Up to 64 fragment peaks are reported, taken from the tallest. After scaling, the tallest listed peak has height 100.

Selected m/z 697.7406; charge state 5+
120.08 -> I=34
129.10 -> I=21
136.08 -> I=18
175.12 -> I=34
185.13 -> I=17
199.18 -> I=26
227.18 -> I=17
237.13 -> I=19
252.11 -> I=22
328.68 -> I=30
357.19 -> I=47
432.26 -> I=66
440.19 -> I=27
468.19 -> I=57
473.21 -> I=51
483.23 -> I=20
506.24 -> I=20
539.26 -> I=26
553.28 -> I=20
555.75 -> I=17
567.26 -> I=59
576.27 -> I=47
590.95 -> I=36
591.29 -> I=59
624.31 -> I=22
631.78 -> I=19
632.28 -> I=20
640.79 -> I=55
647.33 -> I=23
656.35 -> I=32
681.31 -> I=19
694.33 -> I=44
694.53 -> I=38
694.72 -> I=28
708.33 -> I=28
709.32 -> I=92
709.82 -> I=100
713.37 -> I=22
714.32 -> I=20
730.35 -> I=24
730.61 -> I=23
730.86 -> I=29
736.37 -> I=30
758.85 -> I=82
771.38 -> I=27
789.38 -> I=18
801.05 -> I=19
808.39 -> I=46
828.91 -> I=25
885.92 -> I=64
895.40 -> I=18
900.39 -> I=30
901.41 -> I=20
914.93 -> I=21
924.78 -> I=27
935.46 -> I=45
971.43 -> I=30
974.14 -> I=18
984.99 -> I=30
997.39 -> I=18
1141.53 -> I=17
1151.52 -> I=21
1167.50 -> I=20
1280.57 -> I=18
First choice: SENHVFADAIGHHIQNVVVHEGEH[Carbamidomethyl]DSHGSIR [70%]
Measured neutral mass: 3483.667 Da
Assignments: 120.08: immonium F; 175.12: y1; 185.13: AI internal; 237.13: HV internal; 252.11: NH internal; 328.68: y6(2+); 432.26: y4; 440.19: a4; 468.19: b4; 473.21: y12(3+); 483.23: y8(2+); 506.24: y13(3+); 539.26: y14(3+); 567.26: b5; 576.27: y10(2+); 590.95: b16(3+); 591.29: b16(3+) 13C; 631.78: y11-H2O(2+); 632.28: y11-H2O(2+) 13C; 640.79: y11(2+); 656.35: y6; 694.33: precursor-NH3(5+); 694.53: precursor-NH3(5+) 13C; 708.33: b13(2+); 709.32: y12(2+); 709.82: y12(2+) 13C; 714.32: b6; 736.37: y19(3+); 758.85: y13(2+); 771.38: y7; 801.05: y21(3+); 808.39: y14(2+); 828.91: b15(2+); 885.92: b16(2+); 900.39: b8; 914.93: y16(2+); 935.46: b17(2+); 971.43: b9; 984.99: b18(2+); 1141.53: b11; 1151.52: y10; 1280.57: y11

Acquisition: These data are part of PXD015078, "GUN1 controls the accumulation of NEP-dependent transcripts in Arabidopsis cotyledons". The sample is from Arabidopsis thaliana. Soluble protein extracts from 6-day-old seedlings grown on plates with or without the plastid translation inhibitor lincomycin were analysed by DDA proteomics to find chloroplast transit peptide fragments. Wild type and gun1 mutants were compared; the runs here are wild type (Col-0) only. Conditions of this sample: strain: Col-0; genotype: wild type; material: seedlings (cotyledons); treatment: none (no lincomycin); time: 6 days after sowing; extract: soluble protein fraction. The proteins were cleaved with trypsin. The peptides were measured on Q Exactive.